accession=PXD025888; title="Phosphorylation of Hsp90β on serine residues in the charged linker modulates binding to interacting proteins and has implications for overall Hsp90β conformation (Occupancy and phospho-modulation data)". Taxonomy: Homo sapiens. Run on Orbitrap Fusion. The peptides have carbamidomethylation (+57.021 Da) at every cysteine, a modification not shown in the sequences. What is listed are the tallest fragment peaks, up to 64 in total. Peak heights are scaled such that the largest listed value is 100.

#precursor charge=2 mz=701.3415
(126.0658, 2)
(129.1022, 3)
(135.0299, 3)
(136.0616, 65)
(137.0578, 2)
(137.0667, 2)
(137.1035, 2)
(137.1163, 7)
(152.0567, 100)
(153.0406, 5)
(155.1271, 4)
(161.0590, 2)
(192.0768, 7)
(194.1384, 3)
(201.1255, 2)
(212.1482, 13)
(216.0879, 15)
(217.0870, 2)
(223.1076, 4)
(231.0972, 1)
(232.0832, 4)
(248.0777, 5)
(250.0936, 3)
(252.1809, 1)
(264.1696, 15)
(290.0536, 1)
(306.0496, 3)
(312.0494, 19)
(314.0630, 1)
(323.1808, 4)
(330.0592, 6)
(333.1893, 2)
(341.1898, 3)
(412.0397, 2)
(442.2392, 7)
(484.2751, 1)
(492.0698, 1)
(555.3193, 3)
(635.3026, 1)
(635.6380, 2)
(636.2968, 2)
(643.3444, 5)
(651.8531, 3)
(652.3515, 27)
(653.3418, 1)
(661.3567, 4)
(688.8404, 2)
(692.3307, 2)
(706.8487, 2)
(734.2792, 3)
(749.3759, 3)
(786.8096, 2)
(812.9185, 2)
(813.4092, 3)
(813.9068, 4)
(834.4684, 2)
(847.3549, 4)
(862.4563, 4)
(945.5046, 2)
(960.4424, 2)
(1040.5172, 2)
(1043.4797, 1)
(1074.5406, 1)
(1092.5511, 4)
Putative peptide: R(+10.01)PS(+79.97)SSEIITEGK(+8.01) (confidence 55%) or R(+10.01)PSSS(+79.97)EIITEGK(+8.01) (confidence 20%) or R(+10.01)PSS(+79.97)SEIITEGK(+8.01) (confidence 20%)
The doubt is over which residue is modified.
From protein: Sentrin-specific protease 7 (SENP7, Q9BQF6)
Residues: 9-20
Organism: Homo sapiens
Measured neutral mass: 1400.668 Da
Assigned peaks (first sequence): 137.1163: y1-H2O; 155.1271: y1; 194.1384: y2-H2O; 212.1482: y2; 264.1696: b2; 323.1808: y3-H2O; 333.1893: b3-H3PO4; 341.1898: y3; 442.2392: y4; 555.3193: y5; 636.2968: b6-H3PO4; 652.3515: precursor-H3PO4^2; 692.3307: precursor-H2O^2; 734.2792: b6; 749.3759: b7-H3PO4; 847.3549: b7; 960.4424: b8; 1043.4797: b9-H2O; 1092.5511: b10-H3PO4